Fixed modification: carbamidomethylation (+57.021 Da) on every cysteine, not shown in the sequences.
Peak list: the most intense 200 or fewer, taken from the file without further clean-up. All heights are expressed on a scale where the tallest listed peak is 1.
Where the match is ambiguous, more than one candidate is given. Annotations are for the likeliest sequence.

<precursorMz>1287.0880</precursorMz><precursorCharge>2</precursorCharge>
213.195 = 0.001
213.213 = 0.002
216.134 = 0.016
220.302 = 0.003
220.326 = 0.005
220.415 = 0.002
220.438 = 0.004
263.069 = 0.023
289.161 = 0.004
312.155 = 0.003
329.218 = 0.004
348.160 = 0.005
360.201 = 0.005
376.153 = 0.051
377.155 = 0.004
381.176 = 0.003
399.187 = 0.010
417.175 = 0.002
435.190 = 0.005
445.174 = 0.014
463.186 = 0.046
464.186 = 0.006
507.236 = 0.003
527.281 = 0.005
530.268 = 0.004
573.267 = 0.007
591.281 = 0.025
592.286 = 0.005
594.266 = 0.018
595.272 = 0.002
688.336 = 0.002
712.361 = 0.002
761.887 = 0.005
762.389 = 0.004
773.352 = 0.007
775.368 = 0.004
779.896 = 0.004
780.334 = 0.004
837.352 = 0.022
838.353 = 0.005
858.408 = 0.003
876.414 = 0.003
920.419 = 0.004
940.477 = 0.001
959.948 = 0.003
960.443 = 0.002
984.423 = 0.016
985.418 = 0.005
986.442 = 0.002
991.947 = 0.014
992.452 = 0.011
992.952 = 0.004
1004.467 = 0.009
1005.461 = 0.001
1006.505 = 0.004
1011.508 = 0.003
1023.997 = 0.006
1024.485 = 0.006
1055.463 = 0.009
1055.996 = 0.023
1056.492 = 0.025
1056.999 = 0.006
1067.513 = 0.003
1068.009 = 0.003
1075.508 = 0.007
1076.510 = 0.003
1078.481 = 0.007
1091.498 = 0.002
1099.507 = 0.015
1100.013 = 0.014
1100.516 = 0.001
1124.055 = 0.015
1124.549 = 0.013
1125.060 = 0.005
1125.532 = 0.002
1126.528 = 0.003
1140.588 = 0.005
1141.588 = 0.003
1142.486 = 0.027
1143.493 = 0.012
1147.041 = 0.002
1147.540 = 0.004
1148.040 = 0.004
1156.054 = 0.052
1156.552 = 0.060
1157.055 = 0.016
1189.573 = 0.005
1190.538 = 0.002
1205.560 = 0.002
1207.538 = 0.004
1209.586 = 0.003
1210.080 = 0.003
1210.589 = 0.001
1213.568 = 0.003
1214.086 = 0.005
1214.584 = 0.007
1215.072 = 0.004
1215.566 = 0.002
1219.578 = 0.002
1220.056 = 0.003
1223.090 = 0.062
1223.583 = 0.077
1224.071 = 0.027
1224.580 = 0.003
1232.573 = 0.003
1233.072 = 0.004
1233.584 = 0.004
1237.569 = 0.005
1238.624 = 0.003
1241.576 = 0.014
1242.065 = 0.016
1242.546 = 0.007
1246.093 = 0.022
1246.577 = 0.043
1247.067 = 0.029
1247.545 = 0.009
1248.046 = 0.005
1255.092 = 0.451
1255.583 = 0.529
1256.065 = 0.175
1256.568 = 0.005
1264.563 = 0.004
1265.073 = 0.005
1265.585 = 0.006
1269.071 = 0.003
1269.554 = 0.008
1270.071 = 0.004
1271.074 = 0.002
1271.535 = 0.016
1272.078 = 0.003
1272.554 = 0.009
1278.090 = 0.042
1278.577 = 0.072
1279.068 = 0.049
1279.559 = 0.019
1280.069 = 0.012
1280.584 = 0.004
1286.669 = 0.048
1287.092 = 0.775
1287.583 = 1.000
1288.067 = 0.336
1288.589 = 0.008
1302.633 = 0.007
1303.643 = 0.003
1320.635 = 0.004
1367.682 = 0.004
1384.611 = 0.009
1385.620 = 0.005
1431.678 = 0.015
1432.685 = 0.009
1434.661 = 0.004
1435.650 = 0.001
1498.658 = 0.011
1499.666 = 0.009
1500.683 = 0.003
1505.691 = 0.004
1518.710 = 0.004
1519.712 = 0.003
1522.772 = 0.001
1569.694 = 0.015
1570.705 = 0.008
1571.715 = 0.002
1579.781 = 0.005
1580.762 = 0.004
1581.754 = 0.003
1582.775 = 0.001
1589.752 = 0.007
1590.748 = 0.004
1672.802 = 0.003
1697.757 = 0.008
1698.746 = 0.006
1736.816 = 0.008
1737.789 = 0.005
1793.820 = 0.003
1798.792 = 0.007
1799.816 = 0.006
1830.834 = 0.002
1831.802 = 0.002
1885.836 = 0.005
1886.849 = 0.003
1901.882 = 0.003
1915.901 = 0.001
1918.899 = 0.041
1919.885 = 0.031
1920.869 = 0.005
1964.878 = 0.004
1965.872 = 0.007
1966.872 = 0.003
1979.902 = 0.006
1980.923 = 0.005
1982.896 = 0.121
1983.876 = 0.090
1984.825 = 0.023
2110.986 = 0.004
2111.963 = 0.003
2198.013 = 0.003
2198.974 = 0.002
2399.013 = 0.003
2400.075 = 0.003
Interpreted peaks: 289.161 y2 +NR, 360.201 y3 +A, 507.236 y4 +M(ox), 594.266 y5 +S, 780.334 y7 +GE, 837.352 y8 +G, 984.423 y9 +F, 1055.463 y10 +A, 1142.486 y11 +S, 1271.535 y12 +E, 1384.611 y13 +L, 1498.658 y14 +N, 1569.694 y15 +A, 1697.757 y16 +Q, 1798.792 y17 +T, 1885.836 y18 +S, 1982.896 y19 +P, 991.947 y19++, 2110.986 y20 +K, 1055.996 y20++, 2198.013 y21 +S, 1099.507 y21++, 1156.054 y22++ +L, 1213.568 y23++ +D, 263.069 b2 +M(ox)D, 376.153 b3 +L, 463.186 b4 +S, 591.281 b5 +K, 688.336 b6 +P, 775.368 b7 +S, 876.414 b8 +T, 1004.467 b9 +Q, 1075.508 b10 +A, 1302.633 b12 +NL, 1431.678 b13 +E, 1518.710 b14 +S, 1589.752 b15 +A, 1736.816 b16 +F, 1979.902 b19 +GGE, 530.268 y5-CH4SO, 773.352 y8-CH4SO, 920.419 y9-CH4SO, 1207.538 y12-CH4SO, 1434.661 y14-CH4SO, 1505.691 y15-CH4SO, 1918.899 y19-CH4SO, 1964.878 y19-H2O, 1965.872 y19-NH3, 959.948 y19-CH4SO++, 1023.997 y20-CH4SO++, 1067.513 y21-CH4SO++, 1124.055 y22-CH4SO++, 1147.041 y22-H2O++, 1147.540 y22-NH3++, 312.155 b3-CH4SO, 399.187 b4-CH4SO, 445.174 b4-H2O, 527.281 b5-CH4SO, 573.267 b5-H2O, 858.408 b8-H2O, 940.477 b9-CH4SO, 1011.508 b10-CH4SO, 1367.682 b13-CH4SO, 1915.901 b19-CH4SO, 348.160 a3, 435.190 a4, 1255.092 prec-CH4SO++, 1278.090 prec-H2O++, 1278.577 prec-NH3++, 1287.092 prec++, 216.134 SK internal, 329.218 LSK internal, 377.155 b3 M+1, 464.186 b4 M+1, 592.286 b5 M+1, 595.272 y5 M+1, 838.353 y8 M+1, 960.443 y19-CH4SO++ M+1, 985.418 y9 M+1, 992.452 y19++ M+1, 992.952 y19++ M+2, 1056.492 y20++ M+1, 1056.999 y20++ M+2, 1068.009 y21-CH4SO++ M+1, 1076.510 b10 M+1, 1100.013 y21++ M+1, 1100.516 y21++ M+2, 1124.549 y22-CH4SO++ M+1, 1125.060 y22-CH4SO++ M+2, 1143.493 y11 M+1, 1148.040 y22-NH3++ M+1, 1156.552 y22++ M+1, 1157.055 y22++ M+2, 1255.583 prec-CH4SO++ M+1, 1279.068 prec-NH3++ M+1, 1279.559 prec-NH3++ M+2, 1280.069 prec-NH3++ M+3, 1287.583 prec++ M+1, 1303.643 b12 M+1, 1385.620 y13 M+1, 1432.685 b13 M+1, 1499.666 y14 M+1, 1519.712 b14 M+1, 1570.705 y15 M+1, 1571.715 y15 M+2, 1590.748 b15 M+1, 1886.849 y18 M+1, 1966.872 y19-NH3 M+1
Proposed peptide: M(ox)DLSKPSTQANLESAFGGESM(ox)ANR (prob. 0.99)
Calculated mass: 2572.1534 Da
Share of listed intensity explained: 76%
Cleavages seen: 21 of 23
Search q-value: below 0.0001

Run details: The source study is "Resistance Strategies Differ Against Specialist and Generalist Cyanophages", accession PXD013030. Conditions of this sample: organism: Synechococcus; treatment: cyanophage infection. Protease: trypsin. Tandem mass spectra were obtained on Q Exactive by means of HCD fragmentation.